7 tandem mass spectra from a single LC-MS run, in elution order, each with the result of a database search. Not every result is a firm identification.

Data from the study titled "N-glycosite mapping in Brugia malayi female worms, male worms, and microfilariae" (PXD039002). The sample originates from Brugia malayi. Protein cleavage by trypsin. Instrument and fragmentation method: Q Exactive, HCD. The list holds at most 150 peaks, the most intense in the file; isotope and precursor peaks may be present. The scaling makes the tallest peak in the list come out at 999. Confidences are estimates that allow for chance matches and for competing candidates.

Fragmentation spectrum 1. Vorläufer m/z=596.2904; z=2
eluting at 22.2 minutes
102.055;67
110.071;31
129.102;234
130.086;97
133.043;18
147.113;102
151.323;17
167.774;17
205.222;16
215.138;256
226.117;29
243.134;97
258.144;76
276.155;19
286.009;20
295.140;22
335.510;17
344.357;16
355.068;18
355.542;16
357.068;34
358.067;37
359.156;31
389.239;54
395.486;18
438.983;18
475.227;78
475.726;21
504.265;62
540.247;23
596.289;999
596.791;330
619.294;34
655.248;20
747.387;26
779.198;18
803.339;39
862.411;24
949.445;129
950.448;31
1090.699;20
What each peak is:
y1 +K: 147.11
y2 +E: 276.16
y3 +L: 389.24
y4 +D: 504.27
y5 +D: 619.29
y6 +K: 747.39
y7 +D: 862.41
y8 +S: 949.45
y8++: 475.23
b2 +LE: 243.13
b7: 803.34
y1-H2O: 129.10
y1-NH3: 130.09
y2-H2O: 258.14
a2: 215.14
parent++: 596.29
DKD internal: 359.16
E immonium: 102.06
y8++ iso1: 475.73
parent++ iso1: 596.79
y8 iso1: 950.45
Possible identities:
* LESDKDDLEK (prob. 99%)
Bonds covered: 8 of 9

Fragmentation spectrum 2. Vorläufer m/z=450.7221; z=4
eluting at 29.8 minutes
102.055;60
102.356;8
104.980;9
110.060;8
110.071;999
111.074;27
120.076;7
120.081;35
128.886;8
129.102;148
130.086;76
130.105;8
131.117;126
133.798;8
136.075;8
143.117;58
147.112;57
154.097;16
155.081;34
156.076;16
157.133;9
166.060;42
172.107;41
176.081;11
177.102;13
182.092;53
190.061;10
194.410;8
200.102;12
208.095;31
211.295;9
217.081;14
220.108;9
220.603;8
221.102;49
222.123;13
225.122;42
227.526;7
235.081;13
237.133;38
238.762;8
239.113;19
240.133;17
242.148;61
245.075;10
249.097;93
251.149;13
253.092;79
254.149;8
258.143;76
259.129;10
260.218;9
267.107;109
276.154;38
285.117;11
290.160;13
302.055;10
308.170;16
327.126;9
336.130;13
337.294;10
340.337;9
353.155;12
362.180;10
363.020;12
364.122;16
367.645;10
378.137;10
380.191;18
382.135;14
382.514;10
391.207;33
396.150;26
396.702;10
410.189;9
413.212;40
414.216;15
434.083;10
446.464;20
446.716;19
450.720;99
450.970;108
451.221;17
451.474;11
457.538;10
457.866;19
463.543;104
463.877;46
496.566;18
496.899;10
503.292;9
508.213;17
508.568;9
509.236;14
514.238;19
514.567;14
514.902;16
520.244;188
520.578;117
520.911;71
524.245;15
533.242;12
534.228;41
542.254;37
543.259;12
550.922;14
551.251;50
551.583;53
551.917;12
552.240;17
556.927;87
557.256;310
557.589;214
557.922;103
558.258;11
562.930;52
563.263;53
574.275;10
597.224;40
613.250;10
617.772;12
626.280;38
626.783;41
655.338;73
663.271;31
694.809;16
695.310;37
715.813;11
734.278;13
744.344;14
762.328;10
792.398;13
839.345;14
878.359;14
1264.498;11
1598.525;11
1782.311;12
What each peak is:
y1 +K: 147.11
y2 +E: 276.15
y3 +H: 413.21
y4 +E: 542.25
y5 +L: 655.34
y6 +H: 792.40
y6++: 396.70
y10++: 626.28
y11++ +H: 694.81
y11+++: 463.54
y12++ +V: 744.34
y12+++: 496.57
y13+++ +A: 520.24
y14+++ +Q: 562.93
b2 +LQ: 242.15
b10+++: 382.51
y1-H2O: 129.10
y1-NH3: 130.09
y2-H2O: 258.14
y2-NH3: 259.13
y4-H2O: 524.25
y10-NH3++: 617.77
b2-NH3: 225.12
parent-NH3++++: 446.46
parent++++: 450.72
QA-CO internal: 172.11
QA internal: 200.10
DE-CO internal: 217.08
VH internal: 237.13
EH-CO internal: 239.11
DE internal: 245.08
EH-H2O internal: 249.10
HL internal: 251.15
HD internal: 253.09
EH internal: 267.11
AVH internal: 308.17
TNH internal: 353.16
HLE-H2O internal: 362.18
HDE-H2O internal: 364.12
EHE-H2O internal: 378.14
HLE internal: 380.19
HDE internal: 382.14
EHE internal: 396.15
LEHE internal: 509.24
E immonium: 102.06
H immonium: 110.07
H immonium iso1: 111.07
y1-H2O iso1: 130.11
y3 iso1: 414.22
parent-NH3++++ iso1: 446.72
parent++++ iso1: 450.97
parent++++ iso2: 451.22
parent++++ iso3: 451.47
y11+++ iso1: 463.88
y12+++ iso1: 496.90
y13+++ iso1: 520.58
y13+++ iso2: 520.91
y4 iso1: 543.26
y14+++ iso1: 563.26
y10++ iso1: 626.78
Possible identities:
* LQAVHDETNHLEHEK (prob. 99%)
Bonds covered: 11 of 14
Protein: Polyprotein allergen nematode domain-containing protein (Bma-npa-1, A0A4E9FPK7)
Protein's organism: Brugia malayi

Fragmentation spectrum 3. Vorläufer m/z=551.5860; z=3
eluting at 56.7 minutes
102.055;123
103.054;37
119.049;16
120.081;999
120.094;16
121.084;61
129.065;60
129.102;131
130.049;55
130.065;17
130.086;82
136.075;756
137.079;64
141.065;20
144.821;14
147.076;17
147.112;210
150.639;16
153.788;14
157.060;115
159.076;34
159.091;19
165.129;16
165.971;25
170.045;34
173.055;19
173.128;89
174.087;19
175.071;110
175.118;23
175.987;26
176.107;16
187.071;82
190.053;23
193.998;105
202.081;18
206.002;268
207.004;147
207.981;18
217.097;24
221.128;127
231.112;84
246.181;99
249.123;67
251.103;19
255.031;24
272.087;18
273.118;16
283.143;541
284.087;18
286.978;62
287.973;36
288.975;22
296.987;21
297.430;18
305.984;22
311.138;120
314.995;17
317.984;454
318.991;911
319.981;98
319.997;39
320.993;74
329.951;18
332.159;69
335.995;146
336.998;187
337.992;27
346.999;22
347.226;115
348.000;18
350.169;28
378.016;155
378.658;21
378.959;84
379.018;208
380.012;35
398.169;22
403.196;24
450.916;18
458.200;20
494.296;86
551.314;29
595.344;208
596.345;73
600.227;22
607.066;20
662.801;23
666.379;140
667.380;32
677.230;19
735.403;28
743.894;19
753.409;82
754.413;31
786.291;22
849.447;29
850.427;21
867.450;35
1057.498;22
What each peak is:
y1 +K: 147.11
y2 +V: 246.18
y3 +T: 347.23
y4 +F: 494.30
y5 +T: 595.34
y6 +A: 666.38
y7 +S: 753.41
y8 +N: 867.45
b2 +FY: 311.14
b3 +S: 398.17
b5 +SD: 600.23
b7 +GE: 786.29
y1-H2O: 129.10
y1-NH3: 130.09
y7-H2O: 735.40
y8-H2O: 849.45
y8-NH3: 850.43
y13-H2O++: 662.80
a2: 283.14
SA-H2O internal: 141.07
SS-CO internal: 147.08
SS-H2O internal: 157.06
SA internal: 159.08
DG internal: 173.06
NS-CO internal: 174.09
SS internal: 175.07
GE internal: 187.07
NS internal: 202.08
TF-CO internal: 221.13
TF-H2O internal: 231.11
TF internal: 249.12
YS internal: 251.10
NSA internal: 273.12
TFT-H2O internal: 332.16
TFT internal: 350.17
E immonium: 102.06
F immonium: 120.08
Y immonium: 136.08
F immonium iso1: 121.08
Y immonium iso1: 137.08
y5 iso1: 596.35
y6 iso1: 667.38
y7 iso1: 754.41
Possible identities:
* FYSSDGENSATFTVK (prob. 99%)
Bonds covered: 11 of 14

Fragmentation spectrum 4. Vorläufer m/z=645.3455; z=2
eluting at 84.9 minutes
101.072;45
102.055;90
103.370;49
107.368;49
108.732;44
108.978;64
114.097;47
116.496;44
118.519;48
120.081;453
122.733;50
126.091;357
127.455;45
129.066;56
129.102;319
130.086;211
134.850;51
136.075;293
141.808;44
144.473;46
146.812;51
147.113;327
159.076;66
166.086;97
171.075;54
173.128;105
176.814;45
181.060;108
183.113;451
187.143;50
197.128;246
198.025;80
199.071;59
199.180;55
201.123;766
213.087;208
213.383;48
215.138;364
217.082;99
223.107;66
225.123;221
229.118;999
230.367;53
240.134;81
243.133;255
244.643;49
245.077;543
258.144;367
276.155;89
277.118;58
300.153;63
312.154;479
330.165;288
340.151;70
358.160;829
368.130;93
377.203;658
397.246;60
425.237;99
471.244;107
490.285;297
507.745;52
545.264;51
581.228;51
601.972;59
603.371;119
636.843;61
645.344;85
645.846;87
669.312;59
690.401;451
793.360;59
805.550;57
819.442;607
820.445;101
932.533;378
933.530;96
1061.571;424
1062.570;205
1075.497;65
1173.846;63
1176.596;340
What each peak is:
y1 +K: 147.11
y2 +E: 276.16
y3 +T: 377.20
y4 +L: 490.29
y5 +I: 603.37
y6 +S: 690.40
y7 +E: 819.44
y8 +L: 932.53
y9 +E: 1061.57
y10 +D: 1176.60
b2 +ID: 229.12
b3 +E: 358.16
b4 +L: 471.24
y1-H2O: 129.10
y1-NH3: 130.09
y2-H2O: 258.14
b3-H2O: 340.15
b6-H2O: 669.31
a2: 201.12
a3: 330.17
parent++: 645.34
LT-CO internal: 187.14
LT-H2O internal: 197.13
ES-H2O internal: 199.07
LT internal: 215.14
ES internal: 217.08
EL-H2O internal: 225.12
EL internal: 243.13
DE internal: 245.08
E immonium: 102.06
parent++ iso1: 645.85
y7 iso1: 820.45
y8 iso1: 933.53
y9 iso1: 1062.57
Possible identities:
* IDELESILTEK (prob. 99%)
Bonds covered: 10 of 10
Protein: TAR DNA-binding protein 43 N-terminal domain-containing protein (Bm9363, A0A4E9F1C6)
Protein's organism: Brugia malayi

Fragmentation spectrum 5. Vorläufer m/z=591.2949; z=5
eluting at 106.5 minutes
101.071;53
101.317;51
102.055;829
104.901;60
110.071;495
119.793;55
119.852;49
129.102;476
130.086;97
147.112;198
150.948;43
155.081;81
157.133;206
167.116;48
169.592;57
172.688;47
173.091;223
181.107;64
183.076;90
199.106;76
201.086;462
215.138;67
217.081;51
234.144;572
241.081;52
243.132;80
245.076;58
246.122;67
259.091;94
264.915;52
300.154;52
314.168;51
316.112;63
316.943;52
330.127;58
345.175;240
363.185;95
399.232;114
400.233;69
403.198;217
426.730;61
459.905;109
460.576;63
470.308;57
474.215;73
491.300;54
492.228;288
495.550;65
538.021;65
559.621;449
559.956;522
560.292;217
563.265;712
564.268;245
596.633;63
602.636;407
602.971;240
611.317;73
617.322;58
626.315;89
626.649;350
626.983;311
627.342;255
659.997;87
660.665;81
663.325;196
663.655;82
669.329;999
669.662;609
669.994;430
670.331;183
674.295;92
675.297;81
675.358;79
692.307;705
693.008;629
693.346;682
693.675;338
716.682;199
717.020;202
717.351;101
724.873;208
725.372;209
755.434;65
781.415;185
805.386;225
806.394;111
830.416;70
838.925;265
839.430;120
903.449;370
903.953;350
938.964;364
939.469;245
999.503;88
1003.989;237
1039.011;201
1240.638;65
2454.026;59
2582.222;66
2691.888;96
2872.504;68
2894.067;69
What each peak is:
y1 +K: 147.11
y2 +S: 234.14
y3 +E: 363.19
y4 +E: 492.23
y5 +A: 563.27
y6 +E: 692.31
y7 +L: 805.39
y7++: 403.20
b3 +RLE: 399.23
b5 +VE: 627.34
b6 +K: 755.43
b8 +DE: 999.50
b10 +LQ: 1240.64
b11+++ +H: 459.91
b12++ +A: 724.87
b13++ +L: 781.42
b14++ +D: 838.93
b14+++: 559.62
b15++ +E: 903.45
b15+++: 602.64
b16++ +A: 938.96
b16+++: 626.32
b17+++ +E: 669.33
b18++ +A: 1039.01
b18+++: 693.01
b19+++ +A: 716.68
y1-H2O: 129.10
y1-NH3: 130.09
y3-H2O: 345.18
y3-H2O++: 173.09
y4-H2O: 474.22
y6-H2O: 674.30
b7-H2O++: 426.73
b14-NH3++: 830.42
EA-H2O internal: 183.08
EA internal: 201.09
LE-CO internal: 215.14
ES internal: 217.08
EE-H2O internal: 241.08
LE internal: 243.13
DE internal: 245.08
EE internal: 259.09
ALD internal: 300.15
ALE internal: 314.17
DEA internal: 316.11
EAE internal: 330.13
Q immonium: 101.07
E immonium: 102.06
H immonium: 110.07
b14+++ iso1: 559.96
b14+++ iso2: 560.29
y5 iso1: 564.27
b15+++ iso1: 602.97
b17+++ iso1: 669.66
b17+++ iso2: 669.99
b17+++ iso3: 670.33
y6-H2O iso1: 675.30
b18+++ iso1: 693.35
b18+++ iso2: 693.68
b19+++ iso1: 717.02
b19+++ iso2: 717.35
b12++ iso1: 725.37
y7 iso1: 806.39
b14++ iso1: 839.43
b15++ iso1: 903.95
b16++ iso1: 939.47
Possible identities:
* RLEVEKDELQHALDEAEAALEAEESK (prob. 99%)
Bonds covered: 20 of 25

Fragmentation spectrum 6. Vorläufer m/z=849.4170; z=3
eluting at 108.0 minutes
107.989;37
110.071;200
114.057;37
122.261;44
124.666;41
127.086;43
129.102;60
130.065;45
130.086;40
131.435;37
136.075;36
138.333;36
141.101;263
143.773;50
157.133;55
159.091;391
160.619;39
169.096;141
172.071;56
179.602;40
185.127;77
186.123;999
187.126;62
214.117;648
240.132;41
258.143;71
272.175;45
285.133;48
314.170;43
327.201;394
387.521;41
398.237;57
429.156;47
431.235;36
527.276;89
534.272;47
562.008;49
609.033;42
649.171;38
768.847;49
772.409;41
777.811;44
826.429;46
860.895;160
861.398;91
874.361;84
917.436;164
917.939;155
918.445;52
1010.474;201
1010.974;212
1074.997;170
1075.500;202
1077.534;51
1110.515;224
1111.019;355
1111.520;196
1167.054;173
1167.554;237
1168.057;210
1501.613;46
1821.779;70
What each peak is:
y7: 874.36
y15++: 860.90
y16++ +L: 917.44
y17++ +W: 1010.47
y18++ +E: 1075.00
y19++ +A: 1110.52
y20++ +L: 1167.05
b2 +NV: 214.12
b3 +L: 327.20
b4 +A: 398.24
b5 +E: 527.28
y1-H2O: 129.10
y1-NH3: 130.09
y2-H2O: 258.14
y2-NH3++: 130.07
a2: 186.12
LA-CO internal: 157.13
NG internal: 172.07
LA internal: 185.13
FH internal: 285.13
LAE internal: 314.17
H immonium: 110.07
W immonium: 159.09
a2 iso1: 187.13
y15++ iso1: 861.40
y16++ iso1: 917.94
y16++ iso2: 918.45
y17++ iso1: 1010.97
y18++ iso1: 1075.50
y19++ iso1: 1111.02
y19++ iso2: 1111.52
y20++ iso1: 1167.55
y20++ iso2: 1168.06
Possible identities:
* NVLAEWLSVNGLTQFHC(+57.02)AETEK (prob. 90%)
Bonds covered: 7 of 21
Protein: 2,3-bisphosphoglycerate-independent phosphoglycerate mutase (ipgm-1, Q4VWF8)
Protein's organism: Brugia malayi

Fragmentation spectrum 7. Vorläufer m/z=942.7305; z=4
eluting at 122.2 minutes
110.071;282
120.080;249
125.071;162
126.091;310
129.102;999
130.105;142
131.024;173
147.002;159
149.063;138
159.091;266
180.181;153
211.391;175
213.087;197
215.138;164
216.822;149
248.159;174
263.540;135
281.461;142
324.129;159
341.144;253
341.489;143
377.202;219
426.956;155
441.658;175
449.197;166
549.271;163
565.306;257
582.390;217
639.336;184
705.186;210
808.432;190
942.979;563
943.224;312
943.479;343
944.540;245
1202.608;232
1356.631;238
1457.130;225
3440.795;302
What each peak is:
y2 +TK: 248.16
y3 +E: 377.20
y8: 944.54
b5: 565.31
y1-H2O: 129.10
EGH internal: 324.13
PDQ internal: 341.14
H immonium: 110.07
F immonium: 120.08
W immonium: 159.09
y1-H2O iso1: 130.11
Possible identities:
* KLEGHPDQVM(+15.99)TLEVWEKPWEDFLQVNILETK (prob. 55%)